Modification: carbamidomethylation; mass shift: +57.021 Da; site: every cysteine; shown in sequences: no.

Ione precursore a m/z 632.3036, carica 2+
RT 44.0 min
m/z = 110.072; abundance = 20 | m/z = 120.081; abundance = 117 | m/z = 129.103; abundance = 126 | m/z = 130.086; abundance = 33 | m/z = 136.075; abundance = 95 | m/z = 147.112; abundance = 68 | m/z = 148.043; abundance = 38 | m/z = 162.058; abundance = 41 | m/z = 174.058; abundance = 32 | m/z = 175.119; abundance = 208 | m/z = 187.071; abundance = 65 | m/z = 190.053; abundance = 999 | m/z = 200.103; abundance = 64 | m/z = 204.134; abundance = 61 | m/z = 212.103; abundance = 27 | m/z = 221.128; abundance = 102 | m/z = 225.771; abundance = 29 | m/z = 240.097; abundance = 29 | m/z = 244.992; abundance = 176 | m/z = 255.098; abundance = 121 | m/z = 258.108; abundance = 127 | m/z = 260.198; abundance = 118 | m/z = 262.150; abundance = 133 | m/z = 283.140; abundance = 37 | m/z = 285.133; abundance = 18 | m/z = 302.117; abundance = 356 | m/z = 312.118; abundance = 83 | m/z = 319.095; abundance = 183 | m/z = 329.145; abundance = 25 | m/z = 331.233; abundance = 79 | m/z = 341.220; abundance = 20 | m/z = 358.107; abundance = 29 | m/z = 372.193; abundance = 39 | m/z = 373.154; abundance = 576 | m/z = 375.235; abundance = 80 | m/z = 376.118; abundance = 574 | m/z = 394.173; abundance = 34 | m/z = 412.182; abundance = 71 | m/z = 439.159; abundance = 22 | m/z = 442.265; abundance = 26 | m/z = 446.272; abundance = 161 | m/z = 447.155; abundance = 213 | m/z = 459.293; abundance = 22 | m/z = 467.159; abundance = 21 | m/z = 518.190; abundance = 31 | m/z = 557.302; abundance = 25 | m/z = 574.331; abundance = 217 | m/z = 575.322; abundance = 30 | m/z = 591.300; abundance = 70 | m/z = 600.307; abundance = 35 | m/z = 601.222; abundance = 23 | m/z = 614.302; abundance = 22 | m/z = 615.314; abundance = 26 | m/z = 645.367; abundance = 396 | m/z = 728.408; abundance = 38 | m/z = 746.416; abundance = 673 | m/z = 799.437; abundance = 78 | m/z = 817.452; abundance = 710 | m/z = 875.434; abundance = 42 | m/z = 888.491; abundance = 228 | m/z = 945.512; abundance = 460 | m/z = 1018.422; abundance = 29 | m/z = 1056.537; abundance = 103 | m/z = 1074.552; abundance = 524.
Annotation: y1 175.119; y2 262.150; y3 375.235; y4 446.272; y5 574.331; y6 645.367; y7 746.416; y8 817.452; y9 888.491; y10 945.512; y11 1074.552; b1 190.053; b2 319.095; b3 376.118; b4 447.155; b5 518.190; y5-NH3 557.302; y7-H2O 728.408; y8-H2O 799.437; y11-H2O 1056.537; b2-CH4SO 255.098; b3-CH4SO 312.118; b3-H2O 358.107; b6-H2O 601.222; a1 162.058; precursor-CH4SO++ 600.307; int. EG 187.071; int. AQ 200.103; int. EGA-H2O 240.097; int. EGA 258.108; int. EGAA 329.145
Possible identities:
* [+42.0106]-M[+15.9949]EGAATAQALSR 99%
Monoisotopic mass: 1262.5925 Da
Mass error: +0.1 ppm
Matched intensity: 72%
Cleavages seen: 11 of 11
Protein: 6-phosphogluconate dehydrogenase, decarboxylating (LOC101263001, A0A3Q7JBP6)
Protein positions: 1-12

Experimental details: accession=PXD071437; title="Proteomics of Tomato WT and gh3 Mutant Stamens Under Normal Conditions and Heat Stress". The sample was taken from Solanum lycopersicum. Sample conditions: strain: Micro-Tom; material: stamens from 10 mm floral buds. The enzyme used for digestion was trypsin. Spectra were acquired on Q Exactive.